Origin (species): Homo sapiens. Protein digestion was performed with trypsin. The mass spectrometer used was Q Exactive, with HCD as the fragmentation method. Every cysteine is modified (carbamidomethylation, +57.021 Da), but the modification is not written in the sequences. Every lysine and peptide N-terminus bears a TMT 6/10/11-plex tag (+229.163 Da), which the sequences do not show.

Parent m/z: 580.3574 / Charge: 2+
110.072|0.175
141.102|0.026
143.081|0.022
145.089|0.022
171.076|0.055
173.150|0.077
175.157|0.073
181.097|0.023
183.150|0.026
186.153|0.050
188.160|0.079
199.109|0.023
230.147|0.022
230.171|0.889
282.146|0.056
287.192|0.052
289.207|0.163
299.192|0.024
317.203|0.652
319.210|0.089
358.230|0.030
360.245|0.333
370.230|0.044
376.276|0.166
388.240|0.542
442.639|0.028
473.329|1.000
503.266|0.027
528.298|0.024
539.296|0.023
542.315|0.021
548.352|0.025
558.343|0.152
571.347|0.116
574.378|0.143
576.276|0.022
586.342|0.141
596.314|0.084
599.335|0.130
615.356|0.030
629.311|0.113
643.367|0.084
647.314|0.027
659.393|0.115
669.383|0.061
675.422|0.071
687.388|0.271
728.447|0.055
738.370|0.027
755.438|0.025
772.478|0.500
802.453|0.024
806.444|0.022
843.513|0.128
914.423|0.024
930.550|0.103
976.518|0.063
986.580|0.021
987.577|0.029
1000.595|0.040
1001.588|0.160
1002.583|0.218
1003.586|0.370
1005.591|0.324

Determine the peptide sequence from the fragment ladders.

Precursor neutral mass is 1158.700 Da (m/z 580.3574, charge state 2+).

Reading the y ions from the C-terminus, with water plus a proton (19.018) as the start:
y1 376.276: +357.258 = K(+229.16)
y2 473.329: +97.053 = P
y3 574.378: +101.049 = T
y4 675.422: +101.044 = T
y5 772.478: +97.056 = P
y6 843.513: +71.035 = A
From the final y ion to the full peptide (MH+): 316.19 = S with the terminal +229.16

b ladder as read from the N-terminus, with a proton (1.007) as the base:
b1 317.203: +316.196 = S with the terminal +229.16
b2 388.240: +71.037 = A
b4 586.342: +198.102 = a gap, perhaps P + T
b5 687.388: +101.046 = T
Last b ion to MH+ minus water: 454.31 = a gap, perhaps K(+229.16) + P

The peptide matched here is SAPTTPK; its mass is calculated as 1158.701 Da.

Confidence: near certain, 99%
Ion assignments: {"181.097": "internal PT-H2O", "199.109": "internal PT", "230.171": "whole tag", "289.207": "a1", "317.203": "b1", "360.245": "a2", "370.230": "b2-H2O", "376.276": "y1", "388.240": "b2", "473.329": "y2", "558.343": "a4", "574.378": "y3", "586.342": "b4", "659.393": "a5", "669.383": "b5-H2O", "675.422": "y4", "687.388": "b5", "772.478": "y5", "843.513": "y6"}